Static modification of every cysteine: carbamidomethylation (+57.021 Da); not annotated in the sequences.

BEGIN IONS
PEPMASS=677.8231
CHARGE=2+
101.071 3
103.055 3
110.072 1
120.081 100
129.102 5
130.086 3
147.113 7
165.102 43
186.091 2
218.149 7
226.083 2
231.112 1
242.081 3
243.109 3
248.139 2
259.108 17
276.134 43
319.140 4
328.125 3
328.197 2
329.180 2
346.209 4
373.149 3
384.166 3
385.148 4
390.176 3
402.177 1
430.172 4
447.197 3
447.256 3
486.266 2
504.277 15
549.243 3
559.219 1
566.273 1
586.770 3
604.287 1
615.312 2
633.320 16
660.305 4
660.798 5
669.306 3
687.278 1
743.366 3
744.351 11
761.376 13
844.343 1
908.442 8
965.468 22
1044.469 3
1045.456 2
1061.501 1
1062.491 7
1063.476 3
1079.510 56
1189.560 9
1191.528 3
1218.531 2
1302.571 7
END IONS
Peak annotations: 147.113 (y1) | 218.149 (y2) | 346.209 (y3) | 447.256 (y4) | 504.277 (y5) | 633.320 (y6) | 761.376 (y7) | 908.442 (y8) | 965.468 (y9) | 1079.510 (y10) | 604.287 (y11²⁺) | 276.134 (b2) | 390.176 (b3) | 447.197 (b4) | 129.102 (y1-H2O) | 130.086 (y1-NH3) | 328.197 (y3-H2O) | 329.180 (y3-NH3) | 486.266 (y5-H2O) | 615.312 (y6-H2O) | 743.366 (y7-H2O) | 744.351 (y7-NH3) | 1061.501 (y10-H2O) | 1062.491 (y10-NH3) | 1189.560 (y11-H2O) | 259.108 (b2-NH3) | 373.149 (b3-NH3) | 430.172 (b4-NH3) | 248.139 (a2) | 669.306 (precursor-NH3²⁺) | 243.109 (internal QN) | 319.140 (internal NGF) | 101.071 (immonium Q) | 120.081 (immonium F)
ID: FQNGFQEGTQAK
Probability correct: 0.99
Chemical formula: C59H87N17O20
Matched intensity: 79%
Bond coverage: 11 of 11
Source protein: Ribosomal protein L37 (NEMVEDRAFT_v1g244518, A7SDI8)
Species: Nematostella vectensis
Observed mass: 1353.632 Da

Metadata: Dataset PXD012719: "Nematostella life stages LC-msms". The sample was obtained from Nematostella vectensis. Protease: trypsin. Source instrument: Q Exactive. Note that fragments of known charge are reported as if singly charged.